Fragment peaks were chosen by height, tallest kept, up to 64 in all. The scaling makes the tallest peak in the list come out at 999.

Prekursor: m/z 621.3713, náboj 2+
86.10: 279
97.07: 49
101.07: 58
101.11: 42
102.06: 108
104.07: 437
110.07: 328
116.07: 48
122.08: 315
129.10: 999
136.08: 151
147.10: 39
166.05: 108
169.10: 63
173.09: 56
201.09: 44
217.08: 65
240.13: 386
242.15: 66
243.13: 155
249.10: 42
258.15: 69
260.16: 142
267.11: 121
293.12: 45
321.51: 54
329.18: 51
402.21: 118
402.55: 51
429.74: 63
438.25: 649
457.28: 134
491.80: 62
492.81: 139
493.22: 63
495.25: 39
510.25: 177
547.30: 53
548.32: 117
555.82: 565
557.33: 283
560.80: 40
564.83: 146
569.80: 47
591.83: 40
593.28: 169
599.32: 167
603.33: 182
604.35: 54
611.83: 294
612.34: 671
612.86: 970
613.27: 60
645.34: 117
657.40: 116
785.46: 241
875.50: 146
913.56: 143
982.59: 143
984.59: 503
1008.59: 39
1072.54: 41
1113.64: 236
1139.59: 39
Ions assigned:
260.16,y2 +QL
657.40,y5 +RLQ
785.46,y6 +Q
913.56,y7 +K
984.59,y8 +A
492.81,y8^2+
1113.64,y9 +E
557.33,y9^2+
258.15,b2 +KE
329.18,b3 +A
457.28,b4 +K
982.59,b8
491.80,b8^2+
555.82,b9^2+ +Q
242.15,y2-H2O
243.13,y2-NH3
548.32,y9-H2O^2+
240.13,b2-H2O
547.30,b9-NH3^2+
101.11,a1
612.86,precursor-NH3^2+
173.09,internal-EA-CO
201.09,internal-EA
86.10,imm(L/I)
101.07,imm(Q)
102.06,imm(E)
Ranked matches: {"KEAKQRLQQL": "confident"}
Modified residues: none
Share of listed intensity explained: 45%
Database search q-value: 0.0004
Source protein: Mitochondrial import receptor subunit TOM7 homolog (TOMM7, Q9P0U1)
Organism: Homo sapiens
Neutral mass: 1240.728 Da

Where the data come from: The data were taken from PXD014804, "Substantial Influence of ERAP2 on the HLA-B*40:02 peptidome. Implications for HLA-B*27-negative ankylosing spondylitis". The sample was obtained from Homo sapiens. Recorded for this sample: strain: HMy2.C1R transfected with HLA-B*40:02; material: B lymphoblastoid cells; extract: HLA class I-bound peptides (W6/32 immunoaffinity, acid elution). Which protease was used? None; the peptides were measured undigested. Mass spectrometer: Q Exactive. Fragmentation method: HCD.